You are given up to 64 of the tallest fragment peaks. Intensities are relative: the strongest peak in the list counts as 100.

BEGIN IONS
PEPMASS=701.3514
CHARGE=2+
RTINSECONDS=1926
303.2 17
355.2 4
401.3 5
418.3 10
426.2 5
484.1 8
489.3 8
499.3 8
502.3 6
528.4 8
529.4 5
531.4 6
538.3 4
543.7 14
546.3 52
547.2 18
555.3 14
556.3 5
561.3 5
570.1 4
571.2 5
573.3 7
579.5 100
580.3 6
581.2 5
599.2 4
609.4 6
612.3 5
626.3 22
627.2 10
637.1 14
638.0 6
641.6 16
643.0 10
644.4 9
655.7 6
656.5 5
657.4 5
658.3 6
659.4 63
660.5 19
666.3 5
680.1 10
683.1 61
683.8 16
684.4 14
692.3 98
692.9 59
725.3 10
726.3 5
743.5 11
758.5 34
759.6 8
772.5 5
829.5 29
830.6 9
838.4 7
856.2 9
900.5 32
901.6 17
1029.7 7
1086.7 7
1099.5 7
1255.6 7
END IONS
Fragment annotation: 303.2 y2 | 418.3 y3 | 489.3 y4 | 546.3 y5 | 659.4 y6 | 758.5 y7 | 829.5 y8 | 900.5 y9 | 1029.7 y10 | 1086.7 y11 | 543.7 y11 2+ | 579.5 y12 2+ | 637.1 y13 2+ | 502.3 b5 | 573.3 b6 | 644.4 b7 | 743.5 b8 | 1099.5 b12 | 1255.6 b13 | 401.3 y3-NH3 | 528.4 y5-H2O | 355.2 b4-H2O | 484.1 b5-H2O | 555.3 b6-H2O | 626.3 b7-H2O | 725.3 b8-H2O | 838.4 b9-H2O | 692.3 p-H2O 2+ | 547.2 y5 isotope | 556.3 b6-H2O isotope | 627.2 b7-H2O isotope | 660.5 y6 isotope | 726.3 b8-H2O isotope | 759.6 y7 isotope | 830.6 y8 isotope | 901.6 y9 isotope
Candidate: EDAGEAAVLGADRK
P(correct): 0.99
Modified residues: none
Theoretical neutral mass: 1400.6896 Da
Matched intensity: 70%
Cleavages seen: 13 of 13
Species: Butyrivibrio fibrisolvens

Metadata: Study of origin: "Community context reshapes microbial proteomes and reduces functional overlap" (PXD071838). The proteins were cleaved with trypsin. Fragmented using CID. Expect fragment mass errors of up to 0.5 m/z.